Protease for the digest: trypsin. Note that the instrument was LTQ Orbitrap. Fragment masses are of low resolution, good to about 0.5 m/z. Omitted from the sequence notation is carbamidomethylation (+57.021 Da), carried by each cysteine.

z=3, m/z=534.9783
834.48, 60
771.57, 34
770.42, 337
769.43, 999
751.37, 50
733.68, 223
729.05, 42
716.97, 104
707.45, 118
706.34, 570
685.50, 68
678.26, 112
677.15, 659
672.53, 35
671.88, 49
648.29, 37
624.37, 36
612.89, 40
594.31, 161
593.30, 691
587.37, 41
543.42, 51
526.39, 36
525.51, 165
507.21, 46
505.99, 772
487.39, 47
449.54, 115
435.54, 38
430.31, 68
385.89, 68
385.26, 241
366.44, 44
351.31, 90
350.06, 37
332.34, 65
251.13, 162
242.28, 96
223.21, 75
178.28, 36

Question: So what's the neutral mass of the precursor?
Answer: The value is 1601.913 Da, the product of (m/z − 1.00728) and 3.

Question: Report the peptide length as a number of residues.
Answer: 14 residues long.

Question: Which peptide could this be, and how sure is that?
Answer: HIVQDLKPEIPVSK (confidence 0.99)

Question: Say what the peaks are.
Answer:
| m/z | ion |
|---|---|
| 223.21 | a2+ |
| 251.13 | b2+ |
| 350.06 | b3+ |
| 385.26 | y7++ |
| 430.31 | y4+ |
| 449.54 | y8++ |
| 505.99 | y9++ |
| 543.42 | y5+ |
| 587.37 | b10++ |
| 593.30 | b5+ |
| 594.31 | b5+ iso1 |
| 672.53 | y6+ |
| 677.15 | y12++ |
| 685.50 | b12++ |
| 706.34 | b6+ |
| 707.45 | b6+ iso1 |
| 729.05 | b13++ |
| 733.68 | y13++ |
| 769.43 | y7+ |
| 770.42 | y7+ iso1 |
| 834.48 | b7+ |

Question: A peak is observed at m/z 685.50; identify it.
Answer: The m/z 685.50 peak is b12++, meaning the first 12 residues (HIVQDLKPEIPV), charge 2+.